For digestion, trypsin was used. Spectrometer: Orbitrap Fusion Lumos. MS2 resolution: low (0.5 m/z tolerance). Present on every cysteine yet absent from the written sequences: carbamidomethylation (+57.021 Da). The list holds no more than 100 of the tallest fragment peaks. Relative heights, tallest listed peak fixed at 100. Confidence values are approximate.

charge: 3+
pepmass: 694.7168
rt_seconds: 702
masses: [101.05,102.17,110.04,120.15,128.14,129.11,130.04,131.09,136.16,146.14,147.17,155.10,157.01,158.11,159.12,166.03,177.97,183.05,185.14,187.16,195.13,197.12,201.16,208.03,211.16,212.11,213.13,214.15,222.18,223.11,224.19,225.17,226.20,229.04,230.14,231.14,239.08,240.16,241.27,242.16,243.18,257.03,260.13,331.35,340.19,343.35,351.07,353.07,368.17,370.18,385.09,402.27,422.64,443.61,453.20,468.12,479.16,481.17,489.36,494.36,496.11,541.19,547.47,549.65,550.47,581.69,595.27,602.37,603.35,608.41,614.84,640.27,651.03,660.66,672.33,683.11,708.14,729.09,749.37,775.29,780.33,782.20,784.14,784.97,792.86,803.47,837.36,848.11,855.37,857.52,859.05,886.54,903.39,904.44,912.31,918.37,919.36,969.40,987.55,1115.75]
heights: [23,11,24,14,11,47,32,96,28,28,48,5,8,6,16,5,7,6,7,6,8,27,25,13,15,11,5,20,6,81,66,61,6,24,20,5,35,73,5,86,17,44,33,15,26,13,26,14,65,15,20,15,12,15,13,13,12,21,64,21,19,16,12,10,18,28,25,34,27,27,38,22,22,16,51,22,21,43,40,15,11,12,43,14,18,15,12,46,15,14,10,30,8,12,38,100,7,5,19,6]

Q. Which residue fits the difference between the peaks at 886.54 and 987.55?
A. The peaks are 101.01 apart, matching threonine (T) with residue mass 101.05.

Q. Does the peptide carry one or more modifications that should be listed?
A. No, none to report.

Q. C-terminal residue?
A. K, lysine.

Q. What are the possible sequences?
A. LQQQQIDIQTHFISAALK (almost certain, 99%)

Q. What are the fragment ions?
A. 147.17 y1, 260.13 y2, 331.35 y3, 166.03 y3(2+), 402.27 y4, 489.36 y5, 602.37 y6, 749.37 y7, 886.54 y8, 987.55 y9, 494.36 y9(2+), 1115.75 y10, 614.84 y11(2+), 672.33 y12(2+), 729.09 y13(2+), 792.86 y14(2+), 242.16 b2, 370.18 b3, 912.31 b16(2+), 129.11 y1-18, 214.15 a2, 110.04 imm H, 120.15 imm F

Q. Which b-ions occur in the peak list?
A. b2, b3 and b16.